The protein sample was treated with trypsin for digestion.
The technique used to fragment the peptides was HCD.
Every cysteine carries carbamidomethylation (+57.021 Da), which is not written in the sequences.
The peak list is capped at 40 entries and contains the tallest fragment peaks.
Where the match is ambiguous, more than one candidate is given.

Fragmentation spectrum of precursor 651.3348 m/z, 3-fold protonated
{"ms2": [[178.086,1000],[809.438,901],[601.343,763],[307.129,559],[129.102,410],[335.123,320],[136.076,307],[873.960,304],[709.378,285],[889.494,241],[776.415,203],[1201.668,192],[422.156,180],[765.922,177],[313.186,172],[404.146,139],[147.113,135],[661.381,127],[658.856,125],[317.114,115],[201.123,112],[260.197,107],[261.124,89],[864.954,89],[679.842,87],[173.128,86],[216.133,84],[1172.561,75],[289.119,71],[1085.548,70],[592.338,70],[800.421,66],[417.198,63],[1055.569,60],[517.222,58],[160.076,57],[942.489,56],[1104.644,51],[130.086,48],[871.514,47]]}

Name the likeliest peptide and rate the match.
(+42.01)-YESLTDPSKLDSGKELK
ID confidence: high
Runners-up: -

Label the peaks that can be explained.
y1 147.113
y2 260.197
y7 776.415
y8 889.494
y11 1201.668
y11++ 601.343
y12++ 658.856
y13++ 709.378
y14++ 765.922
y15++ 809.438
y16++ 873.960
b2 335.123
b3 422.156
y1-H2O 129.102
y1-NH3 130.086
y11-H2O++ 592.338
y16-H2O++ 864.954
b2-H2O 317.114
b3-H2O 404.146
a1 178.086
a2 307.129
internal-SL-CO 173.128
internal-SL 201.123
internal-SK 216.133
internal-PSK 313.186
internal-SLTD 417.198
imm Y 136.076